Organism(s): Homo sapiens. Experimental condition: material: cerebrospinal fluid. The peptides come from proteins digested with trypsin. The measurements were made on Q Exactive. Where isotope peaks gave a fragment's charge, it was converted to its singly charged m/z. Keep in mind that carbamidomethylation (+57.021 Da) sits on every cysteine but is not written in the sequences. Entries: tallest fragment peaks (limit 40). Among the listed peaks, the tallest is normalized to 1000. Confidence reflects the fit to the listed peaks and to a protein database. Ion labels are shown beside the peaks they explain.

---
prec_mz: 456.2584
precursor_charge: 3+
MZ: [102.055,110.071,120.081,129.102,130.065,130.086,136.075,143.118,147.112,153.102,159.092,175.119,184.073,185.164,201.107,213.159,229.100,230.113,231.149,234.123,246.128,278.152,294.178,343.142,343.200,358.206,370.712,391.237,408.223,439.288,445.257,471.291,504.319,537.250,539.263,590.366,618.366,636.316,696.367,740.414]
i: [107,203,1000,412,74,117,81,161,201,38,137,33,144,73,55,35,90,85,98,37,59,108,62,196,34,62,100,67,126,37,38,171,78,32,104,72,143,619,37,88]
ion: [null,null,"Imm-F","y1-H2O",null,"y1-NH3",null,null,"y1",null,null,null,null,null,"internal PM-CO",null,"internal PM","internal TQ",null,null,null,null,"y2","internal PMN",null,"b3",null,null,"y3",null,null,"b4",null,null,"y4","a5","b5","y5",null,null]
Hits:
* KTQIFLPMNFK	high
PTMs: none
Calculated monoisotopic mass: 1365.7479 Da
Precursor mass error: +4.0 ppm
Intensity explained: 65%
Backbone bonds with an ion: 8 of 10
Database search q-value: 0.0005
Species: Homo sapiens